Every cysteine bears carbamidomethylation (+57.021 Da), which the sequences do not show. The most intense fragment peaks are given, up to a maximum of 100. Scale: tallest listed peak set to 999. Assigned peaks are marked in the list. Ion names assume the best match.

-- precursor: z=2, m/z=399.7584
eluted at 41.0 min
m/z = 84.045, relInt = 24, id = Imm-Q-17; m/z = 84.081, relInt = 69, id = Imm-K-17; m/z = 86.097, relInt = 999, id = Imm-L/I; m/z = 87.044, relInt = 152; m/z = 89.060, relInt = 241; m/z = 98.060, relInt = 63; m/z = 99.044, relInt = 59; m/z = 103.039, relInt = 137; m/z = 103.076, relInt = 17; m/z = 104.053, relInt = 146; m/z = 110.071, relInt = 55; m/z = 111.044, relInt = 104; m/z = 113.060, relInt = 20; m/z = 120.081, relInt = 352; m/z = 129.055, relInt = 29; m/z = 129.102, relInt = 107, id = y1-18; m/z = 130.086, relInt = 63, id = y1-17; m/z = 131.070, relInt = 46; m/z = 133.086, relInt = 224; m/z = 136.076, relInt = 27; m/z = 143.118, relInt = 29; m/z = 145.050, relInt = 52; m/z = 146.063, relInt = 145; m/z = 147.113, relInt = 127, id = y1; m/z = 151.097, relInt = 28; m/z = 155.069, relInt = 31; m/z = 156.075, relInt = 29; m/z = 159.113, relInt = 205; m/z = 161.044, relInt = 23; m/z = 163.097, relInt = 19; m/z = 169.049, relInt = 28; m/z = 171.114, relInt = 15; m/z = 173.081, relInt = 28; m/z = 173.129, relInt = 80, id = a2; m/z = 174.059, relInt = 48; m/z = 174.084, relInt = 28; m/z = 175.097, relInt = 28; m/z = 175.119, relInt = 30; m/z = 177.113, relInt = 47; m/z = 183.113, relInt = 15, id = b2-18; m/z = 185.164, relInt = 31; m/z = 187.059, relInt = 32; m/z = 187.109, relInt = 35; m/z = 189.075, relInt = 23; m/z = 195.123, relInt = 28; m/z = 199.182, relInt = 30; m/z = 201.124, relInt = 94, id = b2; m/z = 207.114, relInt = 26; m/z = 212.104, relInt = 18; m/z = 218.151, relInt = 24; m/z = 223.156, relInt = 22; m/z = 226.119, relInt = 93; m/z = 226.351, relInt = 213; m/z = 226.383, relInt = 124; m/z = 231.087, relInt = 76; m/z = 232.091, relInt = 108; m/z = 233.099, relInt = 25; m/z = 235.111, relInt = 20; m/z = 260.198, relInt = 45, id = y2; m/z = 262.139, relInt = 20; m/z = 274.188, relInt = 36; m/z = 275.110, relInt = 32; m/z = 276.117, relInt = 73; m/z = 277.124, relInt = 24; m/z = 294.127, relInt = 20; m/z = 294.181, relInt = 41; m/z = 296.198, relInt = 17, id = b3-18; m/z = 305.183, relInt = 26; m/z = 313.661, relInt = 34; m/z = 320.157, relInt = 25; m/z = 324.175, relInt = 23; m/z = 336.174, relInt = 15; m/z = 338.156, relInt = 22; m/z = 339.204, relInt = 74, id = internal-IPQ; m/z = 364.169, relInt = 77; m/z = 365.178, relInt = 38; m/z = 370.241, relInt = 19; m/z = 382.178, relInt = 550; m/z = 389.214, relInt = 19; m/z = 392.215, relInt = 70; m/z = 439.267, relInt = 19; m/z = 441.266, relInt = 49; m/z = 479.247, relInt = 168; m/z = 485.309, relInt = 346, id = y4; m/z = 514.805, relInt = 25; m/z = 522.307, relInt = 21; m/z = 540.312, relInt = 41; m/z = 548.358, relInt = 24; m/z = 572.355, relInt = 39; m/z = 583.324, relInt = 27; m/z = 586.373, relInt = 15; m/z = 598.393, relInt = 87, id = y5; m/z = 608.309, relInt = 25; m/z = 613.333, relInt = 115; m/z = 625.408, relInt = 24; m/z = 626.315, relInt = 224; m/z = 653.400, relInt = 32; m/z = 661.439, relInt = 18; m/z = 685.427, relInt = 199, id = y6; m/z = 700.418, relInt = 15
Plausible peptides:
#1 ISIPQIK, probability 0.95
Modifications: none | Formula: C37H67N9O10 | Calculated monoisotopic mass: 797.5011 Da | Mass error: +1.4 ppm | Bond coverage: 5 of 6 | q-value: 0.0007 | Neutral mass: 797.502 Da

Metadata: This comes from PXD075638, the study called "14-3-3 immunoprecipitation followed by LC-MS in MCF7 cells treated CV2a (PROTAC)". The sample was taken from Homo sapiens. The sample: strain: MCF7; material: cells; extract: pan-14-3-3 immunoprecipitation. Digestion enzyme: trypsin. Measured on Orbitrap Exploris 480 (HCD).